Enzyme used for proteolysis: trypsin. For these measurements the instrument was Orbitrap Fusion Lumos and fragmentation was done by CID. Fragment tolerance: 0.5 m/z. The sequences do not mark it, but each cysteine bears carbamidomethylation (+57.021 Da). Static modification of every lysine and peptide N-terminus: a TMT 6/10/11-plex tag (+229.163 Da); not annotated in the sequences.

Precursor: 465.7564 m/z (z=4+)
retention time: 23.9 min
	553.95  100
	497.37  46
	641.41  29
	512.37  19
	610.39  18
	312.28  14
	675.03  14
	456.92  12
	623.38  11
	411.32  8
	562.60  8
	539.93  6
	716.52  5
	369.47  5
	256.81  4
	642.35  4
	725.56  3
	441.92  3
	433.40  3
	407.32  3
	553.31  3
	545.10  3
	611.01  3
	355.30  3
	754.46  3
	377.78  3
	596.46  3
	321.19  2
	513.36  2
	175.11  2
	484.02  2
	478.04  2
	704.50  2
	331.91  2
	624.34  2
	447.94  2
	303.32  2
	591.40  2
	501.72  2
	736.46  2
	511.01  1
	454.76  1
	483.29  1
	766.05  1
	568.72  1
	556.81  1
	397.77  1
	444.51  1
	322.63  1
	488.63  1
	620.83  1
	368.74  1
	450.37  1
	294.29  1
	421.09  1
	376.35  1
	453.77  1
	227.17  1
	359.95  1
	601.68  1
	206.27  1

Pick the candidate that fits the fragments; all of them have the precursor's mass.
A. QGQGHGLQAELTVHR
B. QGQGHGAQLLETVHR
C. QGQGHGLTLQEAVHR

Candidate B: QGQGHGAQLLETVHR. b and y ions with a match: 17 for A, 21 for B and 12 for C.

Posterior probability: 99%
What each peak is:
y(1)+	175.11
y(4)++	256.81
y(2)+	312.28
y(5)++	321.19
y(6)++	377.78
y(3)+	411.32
b(7)++	433.40
b(8)++	497.37
y(4)+	512.37
y(4)+ isotope	513.36
b(9)++	553.95
b(10)++	610.39
y(5)-H2O+	623.38
y(5)-H2O+ isotope	624.34
y(5)+	641.41
y(5)+ isotope	642.35
b(11)++	675.03
b(12)++	725.56
y(6)+	754.46